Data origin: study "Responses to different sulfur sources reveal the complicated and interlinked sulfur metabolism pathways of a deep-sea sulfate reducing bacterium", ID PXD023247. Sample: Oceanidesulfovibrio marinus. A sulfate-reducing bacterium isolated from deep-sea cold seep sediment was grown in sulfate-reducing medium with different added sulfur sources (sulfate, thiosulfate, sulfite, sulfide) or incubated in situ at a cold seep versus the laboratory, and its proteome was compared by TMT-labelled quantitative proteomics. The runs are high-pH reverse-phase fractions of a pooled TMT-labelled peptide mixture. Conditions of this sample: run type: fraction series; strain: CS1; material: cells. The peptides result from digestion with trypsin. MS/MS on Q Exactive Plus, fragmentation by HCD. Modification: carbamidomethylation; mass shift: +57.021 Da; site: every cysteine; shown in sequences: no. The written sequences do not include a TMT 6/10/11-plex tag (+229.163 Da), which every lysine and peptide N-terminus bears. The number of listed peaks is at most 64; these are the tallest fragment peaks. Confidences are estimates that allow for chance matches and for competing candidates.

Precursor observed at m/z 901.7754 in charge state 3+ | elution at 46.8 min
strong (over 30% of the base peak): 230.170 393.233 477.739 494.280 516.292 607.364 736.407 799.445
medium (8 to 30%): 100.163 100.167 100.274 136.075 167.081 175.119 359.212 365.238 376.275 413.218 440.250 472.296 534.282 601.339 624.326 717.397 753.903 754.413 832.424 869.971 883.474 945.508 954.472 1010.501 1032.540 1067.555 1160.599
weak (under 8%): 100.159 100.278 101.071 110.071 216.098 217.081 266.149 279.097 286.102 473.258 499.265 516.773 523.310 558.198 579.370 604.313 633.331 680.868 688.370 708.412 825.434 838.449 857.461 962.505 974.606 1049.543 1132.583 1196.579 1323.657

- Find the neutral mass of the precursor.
  2702.304 Da, obtained as 3 × (m/z − 1.00728).

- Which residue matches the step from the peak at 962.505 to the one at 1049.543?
  Peak-to-peak difference 87.038; matches serine (S), residue mass 87.032.

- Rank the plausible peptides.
  TSEGIDLSQYDTDSYPSVPPFR
Match confidence: 99%

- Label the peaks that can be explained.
  516.292 y4 | 799.445 y7 | 230.170 tag ion | 136.075 imm(Y) | 832.424 b6 | 945.508 b7 | 717.397 b5 | 1160.599 b9 | 175.119 y1 | 1032.540 b8 | 499.265 y4-NH3 | 1049.543 y9 | 101.071 imm(Q) | 1323.657 b10 | 962.505 y8 | 604.313 b4
Probable second peptide in the scan: IDTEHELPTLQWGDSDIM[Oxidation]K [z=3] - 376.275 y1 | 523.310 y2 | 688.370 b4 | 825.434 b5 | 838.449 y5 | 954.472 b6 | 1010.501 y7 | 1067.555 b7 | 1196.579 y8